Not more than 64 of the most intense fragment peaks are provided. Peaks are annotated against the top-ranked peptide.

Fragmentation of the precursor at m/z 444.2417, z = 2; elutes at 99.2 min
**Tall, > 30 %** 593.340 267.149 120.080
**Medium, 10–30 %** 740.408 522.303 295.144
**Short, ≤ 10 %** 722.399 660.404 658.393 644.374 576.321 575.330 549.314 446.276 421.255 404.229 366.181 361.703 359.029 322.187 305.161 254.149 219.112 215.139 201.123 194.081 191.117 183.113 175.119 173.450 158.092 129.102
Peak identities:
y1 175.119
y2 322.187
y3 421.255
y4 522.303
y5 593.340
y6 740.408
b2 295.144
b3 366.181
y1-NH3 158.092
y2-NH3 305.161
y3-NH3 404.229
y5-H2O 575.330
y6-H2O 722.399
y6-H2O++ 361.703
a2 267.149
int TV-H2O 183.113
int FA-CO 191.117
int TV 201.123
int FA 219.112
immonium F 120.080
Best hit: FFATVFR 0.99
PTMs: none; Molecular formula: C45H62N10O9; Precursor mass error: -1.4 ppm; Cleavages seen: 6 of 6; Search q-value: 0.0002; Neutral mass: 886.469 Da

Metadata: Conditions of this sample: material: cell lysate; treatment: vehicle (DMSO); time: 4 h. Enzyme used for proteolysis: trypsin. MS instrument: Orbitrap Fusion.